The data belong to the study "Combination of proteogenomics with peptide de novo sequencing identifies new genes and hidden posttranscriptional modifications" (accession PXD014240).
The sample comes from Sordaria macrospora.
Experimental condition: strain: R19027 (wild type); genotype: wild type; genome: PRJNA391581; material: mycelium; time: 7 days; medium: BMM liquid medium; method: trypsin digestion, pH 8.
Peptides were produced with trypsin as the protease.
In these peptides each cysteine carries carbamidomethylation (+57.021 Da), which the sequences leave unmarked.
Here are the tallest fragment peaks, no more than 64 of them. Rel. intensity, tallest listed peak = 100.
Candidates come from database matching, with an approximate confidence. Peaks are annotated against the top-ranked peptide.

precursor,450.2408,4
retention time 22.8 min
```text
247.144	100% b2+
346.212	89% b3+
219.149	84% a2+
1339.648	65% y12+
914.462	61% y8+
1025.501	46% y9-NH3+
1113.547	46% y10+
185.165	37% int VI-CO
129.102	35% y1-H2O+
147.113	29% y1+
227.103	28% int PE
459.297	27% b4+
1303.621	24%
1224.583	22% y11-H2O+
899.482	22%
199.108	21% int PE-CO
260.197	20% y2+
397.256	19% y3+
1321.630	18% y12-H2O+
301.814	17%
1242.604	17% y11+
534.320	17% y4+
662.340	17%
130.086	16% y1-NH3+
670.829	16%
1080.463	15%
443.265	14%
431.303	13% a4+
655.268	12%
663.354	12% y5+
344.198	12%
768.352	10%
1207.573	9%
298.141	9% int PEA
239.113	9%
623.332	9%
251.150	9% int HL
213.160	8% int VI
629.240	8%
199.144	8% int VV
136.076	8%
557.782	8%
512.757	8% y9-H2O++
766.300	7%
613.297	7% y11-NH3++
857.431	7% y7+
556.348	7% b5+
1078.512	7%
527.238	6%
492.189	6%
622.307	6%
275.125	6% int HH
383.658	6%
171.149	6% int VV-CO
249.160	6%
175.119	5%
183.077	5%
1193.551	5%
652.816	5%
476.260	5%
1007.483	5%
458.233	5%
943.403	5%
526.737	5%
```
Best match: FVVIPEAQGGHEHHLK
Match confidence: very high, 99%
PTMs: none
Calculated monoisotopic mass: 1796.9322 Da
Precursor mass error: +1.1 ppm
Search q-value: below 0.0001
Source protein: non-specific serine/threonine protein kinase (SMACR_05353, A0A8S8ZZ01)
Residues the ladder does not order: F1-V2, A7-Q8, G10-H11